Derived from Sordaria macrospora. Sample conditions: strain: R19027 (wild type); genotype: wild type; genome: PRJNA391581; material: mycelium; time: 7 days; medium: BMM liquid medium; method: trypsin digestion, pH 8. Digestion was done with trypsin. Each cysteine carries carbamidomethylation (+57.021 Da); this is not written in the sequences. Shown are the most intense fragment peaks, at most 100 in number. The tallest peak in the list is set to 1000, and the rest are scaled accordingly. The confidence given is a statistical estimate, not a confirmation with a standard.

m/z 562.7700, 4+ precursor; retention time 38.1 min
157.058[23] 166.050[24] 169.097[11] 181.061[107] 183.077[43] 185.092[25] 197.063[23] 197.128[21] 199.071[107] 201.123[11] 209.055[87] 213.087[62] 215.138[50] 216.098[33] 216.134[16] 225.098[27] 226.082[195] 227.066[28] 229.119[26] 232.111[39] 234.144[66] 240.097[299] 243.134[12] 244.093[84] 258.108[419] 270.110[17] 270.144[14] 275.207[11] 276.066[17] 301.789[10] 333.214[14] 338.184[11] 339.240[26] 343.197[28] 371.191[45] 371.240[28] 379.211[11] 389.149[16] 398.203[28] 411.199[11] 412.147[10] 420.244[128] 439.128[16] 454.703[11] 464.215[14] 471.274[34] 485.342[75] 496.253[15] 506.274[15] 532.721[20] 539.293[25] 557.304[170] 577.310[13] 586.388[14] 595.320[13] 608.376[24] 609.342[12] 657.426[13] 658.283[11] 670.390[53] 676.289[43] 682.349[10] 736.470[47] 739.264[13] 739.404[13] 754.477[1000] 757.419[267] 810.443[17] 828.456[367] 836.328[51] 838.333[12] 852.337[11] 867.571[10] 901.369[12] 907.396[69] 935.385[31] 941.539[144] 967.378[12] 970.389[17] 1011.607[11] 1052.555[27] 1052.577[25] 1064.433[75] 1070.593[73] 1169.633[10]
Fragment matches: 234.144 y2+ +SK; 333.214 y3+ +V; 420.244 y4+ +S; 557.304 y5+ +H; 670.390 y6+ +L; 757.419 y7+ +S; 379.211 y7++; 828.456 y8+ +A; 941.539 y9+ +L; 471.274 y9++; 1070.593 y10+ +E; 244.093 b2+ +EN; 216.134 y2-H2O+; 539.293 y5-H2O+; 739.404 y7-H2O+; 810.443 y8-H2O+; 1052.577 y10-H2O+; 226.082 b2-H2O+; 227.066 b2-NH3+; 901.369 b8-H2O+; 216.098 a2+; 270.110 internal PDG; 338.184 internal SLH; 389.149 internal CVE; 398.203 internal PDGK; 411.199 internal HSVS; 439.128 internal YDC; 464.215 internal DGKY; 676.289 internal PDGKYD
Best match: ENPDGKYDCVELASLHSVSK
Certainty: 99%
Modifications: only the fixed ones
Chemical formula: C95H150N26O35S
Precursor mass error: +1.4 ppm
Matched intensity: 37%
Cleavages seen: 10 of 19
Source protein: Glutamate pyruvate transaminase (SMACR_06144, A0A8S8ZJI5)
Residues: 288-307
Protein's organism: Sordaria macrospora
Measured neutral mass: 2247.051 Da
Residues the ladder does not order: E1-N2, P3-V10, S19-K20